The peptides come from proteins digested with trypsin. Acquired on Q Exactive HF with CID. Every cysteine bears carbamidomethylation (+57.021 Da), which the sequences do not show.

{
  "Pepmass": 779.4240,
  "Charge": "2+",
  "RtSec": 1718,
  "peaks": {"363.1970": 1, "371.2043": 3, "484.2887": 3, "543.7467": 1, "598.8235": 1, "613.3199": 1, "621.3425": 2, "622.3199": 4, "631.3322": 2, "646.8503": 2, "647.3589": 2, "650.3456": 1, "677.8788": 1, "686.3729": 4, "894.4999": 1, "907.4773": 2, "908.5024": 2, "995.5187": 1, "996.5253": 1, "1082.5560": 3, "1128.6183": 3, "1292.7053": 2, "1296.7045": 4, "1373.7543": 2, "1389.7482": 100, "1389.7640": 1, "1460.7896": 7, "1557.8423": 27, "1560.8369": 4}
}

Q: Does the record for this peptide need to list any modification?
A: No, none to report.

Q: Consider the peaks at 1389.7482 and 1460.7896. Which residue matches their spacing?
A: The residue matching the gap of 71.0414 is alanine (A), residue mass 71.0371.

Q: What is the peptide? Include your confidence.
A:
1) PAPPLSSSSLHIHSK (very high, 99%)

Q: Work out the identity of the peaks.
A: 371.2043 y(3); 484.2887 y(4); 621.3425 y(5); 908.5024 y(8); 995.5187 y(9); 1082.5560 y(10); 1292.7053 y(12); 646.8503 y(12)++; 1389.7482 y(13); 1460.7896 y(14); 363.1970 b(4); 650.3456 b(7); 686.3729 y(13)-H2O++; 1557.8423 precursor; 996.5253 y(9) isotope

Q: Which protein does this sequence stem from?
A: Tight junction protein 1 (Tjp1, P39447), residues 1436 to 1450.

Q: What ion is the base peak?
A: m/z 1389.7482 = y(13); the last 13 residues (PPLSSSSLHIHSK), charge 1+.

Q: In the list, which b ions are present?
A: b4 and b7.